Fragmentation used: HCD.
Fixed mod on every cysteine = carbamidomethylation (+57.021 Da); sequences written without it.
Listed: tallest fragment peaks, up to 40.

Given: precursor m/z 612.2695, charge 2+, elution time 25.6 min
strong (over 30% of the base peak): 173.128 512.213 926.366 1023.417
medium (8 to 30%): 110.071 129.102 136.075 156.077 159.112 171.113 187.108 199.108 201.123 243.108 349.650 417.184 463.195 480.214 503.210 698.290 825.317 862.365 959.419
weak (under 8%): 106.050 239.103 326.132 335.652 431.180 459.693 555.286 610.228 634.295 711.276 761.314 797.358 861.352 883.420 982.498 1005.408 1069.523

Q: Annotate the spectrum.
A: y1 (106.050); immonium H (110.071); immonium Y (136.075); internal PT-CO (171.113); a2 (173.128); internal PT (199.108); b2 (201.123); y3 (326.132); y4 (463.195); y9-CH4SO 2+ (480.214); y9-H2O 2+ (503.210); y9 2+ (512.213); y5 (610.228); internal PTNTM[+15.9949]H (698.290); y6 (711.276); y7 (825.317); y8-CH4SO (862.365); y8 (926.366); y9-CH4SO (959.419); y9-H2O (1005.408); y9 (1023.417)

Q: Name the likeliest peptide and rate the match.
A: SIPTNTM[+15.9949]HYGS, probability 99%

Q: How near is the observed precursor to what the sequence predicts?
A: The computed m/z is 612.2717; the error is therefore -3.6 ppm.